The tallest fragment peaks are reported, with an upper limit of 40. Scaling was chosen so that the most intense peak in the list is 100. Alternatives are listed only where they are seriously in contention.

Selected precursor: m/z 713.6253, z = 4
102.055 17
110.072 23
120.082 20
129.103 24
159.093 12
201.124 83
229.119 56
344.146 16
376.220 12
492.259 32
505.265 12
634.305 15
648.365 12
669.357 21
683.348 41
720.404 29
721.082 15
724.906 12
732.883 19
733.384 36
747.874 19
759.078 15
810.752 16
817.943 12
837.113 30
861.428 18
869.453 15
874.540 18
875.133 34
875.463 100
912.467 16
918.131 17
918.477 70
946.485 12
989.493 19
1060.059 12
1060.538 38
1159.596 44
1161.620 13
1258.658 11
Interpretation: VEDSFDPIRLGGIGHVVAQQVEEATGK (0.99)
PTMs: none | Precursor mass error: +7.3 ppm | Explained intensity: 61% | Backbone bonds with an ion: 13 of 26 | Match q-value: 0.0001 | Order not fixed by the main ion series: S4-D6, P7-H15, A24-K27
Identified fragments:
y4	376.220
y5	505.265
y6	634.305
y7	733.384
y8	861.428
y9	989.493
y10	1060.538
y11	1159.596
y12	1258.658
y21+++	720.404
y25+++	875.133
y26+++	918.131
b2	229.119
b3	344.146
b20++	1060.059
y1-H2O	129.103
a2	201.124
Imm-E	102.055
Imm-H	110.072
Imm-F	120.082
y25+++ isotope	875.463

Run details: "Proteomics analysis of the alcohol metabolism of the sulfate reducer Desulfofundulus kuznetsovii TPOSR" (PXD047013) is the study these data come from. Sample species: Desulfofundulus sp. TPOSR. Sample details: strain: TPOSR (DSM 110707); genome: GCF_011393055.1; material: cells; treatment: lactate (20 mM) as electron donor; time: mid-exponential phase. Digestion: trypsin. The fragmentation method was HCD, and the measurements were made on Orbitrap Exploris 480.